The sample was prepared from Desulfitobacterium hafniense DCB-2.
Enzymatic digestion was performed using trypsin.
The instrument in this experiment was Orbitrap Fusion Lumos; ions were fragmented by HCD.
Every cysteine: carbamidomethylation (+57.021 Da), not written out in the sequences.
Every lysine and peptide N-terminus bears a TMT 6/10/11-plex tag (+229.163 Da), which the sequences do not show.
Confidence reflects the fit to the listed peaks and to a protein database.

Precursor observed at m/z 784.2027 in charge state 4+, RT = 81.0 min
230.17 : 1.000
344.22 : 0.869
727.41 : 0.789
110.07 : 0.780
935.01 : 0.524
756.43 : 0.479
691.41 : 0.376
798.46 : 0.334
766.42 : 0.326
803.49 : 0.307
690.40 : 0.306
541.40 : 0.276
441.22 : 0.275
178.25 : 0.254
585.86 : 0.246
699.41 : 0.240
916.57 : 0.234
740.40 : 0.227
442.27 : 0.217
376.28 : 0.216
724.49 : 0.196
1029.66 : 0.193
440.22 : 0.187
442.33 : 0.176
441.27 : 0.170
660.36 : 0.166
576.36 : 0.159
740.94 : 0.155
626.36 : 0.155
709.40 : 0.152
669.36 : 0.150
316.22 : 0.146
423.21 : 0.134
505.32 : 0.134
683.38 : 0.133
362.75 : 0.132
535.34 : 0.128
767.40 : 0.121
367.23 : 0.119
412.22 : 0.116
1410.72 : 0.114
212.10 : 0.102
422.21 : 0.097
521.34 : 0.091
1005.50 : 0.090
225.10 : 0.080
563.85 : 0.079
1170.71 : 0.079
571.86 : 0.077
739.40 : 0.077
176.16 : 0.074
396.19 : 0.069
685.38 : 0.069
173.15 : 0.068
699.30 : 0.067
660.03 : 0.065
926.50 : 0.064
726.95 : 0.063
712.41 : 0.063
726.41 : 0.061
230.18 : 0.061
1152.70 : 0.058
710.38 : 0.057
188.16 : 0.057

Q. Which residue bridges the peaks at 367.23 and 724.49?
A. The separation is 357.26, consistent with lysine (K) with a TMT 6/10/11-plex tag at residue mass 357.26.

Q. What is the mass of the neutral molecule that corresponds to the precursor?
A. Mass (neutral) 3132.782 Da, computed as (m/z − 1.00728) × 4.

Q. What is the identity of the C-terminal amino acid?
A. The residue is lysine (K).

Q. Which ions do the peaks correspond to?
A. y1 +K at 376.28 | y2 +E at 505.32 | y3 +A at 576.36 | y4 +N at 690.40 | y5 +I at 803.49 | y6 +I at 916.57 | y7 +I at 1029.66 | b1 +H at 367.23 | b2 +K at 724.49 | b2++ at 362.75 | b5++ +PTF at 535.34 | b6 +T at 1170.71 | b6++ at 585.86 | b8++ +PN at 691.41 | b9++ +V at 740.94 | b10++ +D at 798.46 | b13++ +TGD at 935.01 | b14+++ +H at 669.36 | b6-H2O at 1152.70 | b13-NH3++ at 926.50 | int(TPNV) at 412.22 | imm H at 110.07 | whole tag at 230.17

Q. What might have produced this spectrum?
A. HKPTFTPNVDTGDHVIIINAEK
Probability: 99%
Not ruled out: none

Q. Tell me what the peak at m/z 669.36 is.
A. m/z: 669.36 | Ion: b14+++ | Description: the first 14 residues (HKPTFTPNVDTGDH), charge 3+

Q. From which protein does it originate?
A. Large ribosomal subunit protein uL13 (rplM, B8FW04), residues 40 to 61.

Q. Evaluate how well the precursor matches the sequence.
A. Calculated m/z 784.1958 implies an error of +8.8 ppm.